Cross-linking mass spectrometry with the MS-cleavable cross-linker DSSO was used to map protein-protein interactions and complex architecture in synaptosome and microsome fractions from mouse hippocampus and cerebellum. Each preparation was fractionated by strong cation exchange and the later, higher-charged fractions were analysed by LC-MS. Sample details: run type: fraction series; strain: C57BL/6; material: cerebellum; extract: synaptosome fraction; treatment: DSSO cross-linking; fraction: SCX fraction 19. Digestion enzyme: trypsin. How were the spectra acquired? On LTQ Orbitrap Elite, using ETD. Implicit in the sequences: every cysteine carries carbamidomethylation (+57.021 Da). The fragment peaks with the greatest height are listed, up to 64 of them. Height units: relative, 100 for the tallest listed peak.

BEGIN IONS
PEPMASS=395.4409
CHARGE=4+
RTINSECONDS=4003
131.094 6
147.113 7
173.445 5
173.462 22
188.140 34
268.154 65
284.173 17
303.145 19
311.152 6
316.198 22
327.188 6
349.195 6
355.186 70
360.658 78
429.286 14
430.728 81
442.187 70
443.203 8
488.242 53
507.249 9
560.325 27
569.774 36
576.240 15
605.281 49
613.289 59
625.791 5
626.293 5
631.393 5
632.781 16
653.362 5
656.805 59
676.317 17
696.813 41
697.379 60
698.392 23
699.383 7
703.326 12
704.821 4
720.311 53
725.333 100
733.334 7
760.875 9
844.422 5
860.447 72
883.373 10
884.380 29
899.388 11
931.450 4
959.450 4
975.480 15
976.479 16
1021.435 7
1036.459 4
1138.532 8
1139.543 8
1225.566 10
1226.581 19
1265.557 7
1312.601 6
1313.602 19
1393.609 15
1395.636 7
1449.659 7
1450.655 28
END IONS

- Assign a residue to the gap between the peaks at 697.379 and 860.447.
  Spacing 163.068 -> tyrosine (Y), residue mass 163.063.

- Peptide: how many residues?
  Peptide length = 13 residues.

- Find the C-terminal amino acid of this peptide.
  Lysine, written K.

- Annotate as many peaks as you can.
  y1 +K (147.113), y2 +H (284.173), y7 (899.388), z1 +K (131.094), z2 +H (268.154), z3 +S (355.186), z5 +YS (605.281), z5^2 (303.145), z6 +D (720.311), z6^2 (360.658), z7 +Y (883.373), z7^2 (442.187), z9^2 +MH (576.240), z10^2 +L (632.781), z11^2 +Q (696.813), c2 +IG (188.140), c3 +Q (316.198), c4 +L (429.286), c5 +M (560.325), c6 +H (697.379), c6^2 (349.195), c7 +Y (860.447), c7^2 (430.728), c8 +D (975.480), c8^2 (488.242), c9 +Y (1138.532), c9^2 (569.774), c10 +S (1225.566), c10^2 (613.289), c11 +S (1312.601), c11^2 (656.805), c12 +H (1449.659), c12^2 (725.333), z7+H (884.380), z8+H (1021.435), z10+H (1265.557), z12+H (1450.655), c8 13C (976.479), c9 13C (1139.543)

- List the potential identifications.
  IGQLMHYDYSSHK
ID confidence: 0.99

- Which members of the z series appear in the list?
  z1, z2, z3, z5, z6, z7, z9, z10 and z11.

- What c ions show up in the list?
  c2, c3, c4, c5, c6, c7, c8, c9, c10, c11 and c12.

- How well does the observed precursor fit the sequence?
  The theoretical value, m/z 395.4397, yields a relative error of +3.1 ppm.

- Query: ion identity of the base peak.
  The ion c12^2 accounts for m/z 725.333: the first 12 residues (IGQLMHYDYSSH), charge 2+.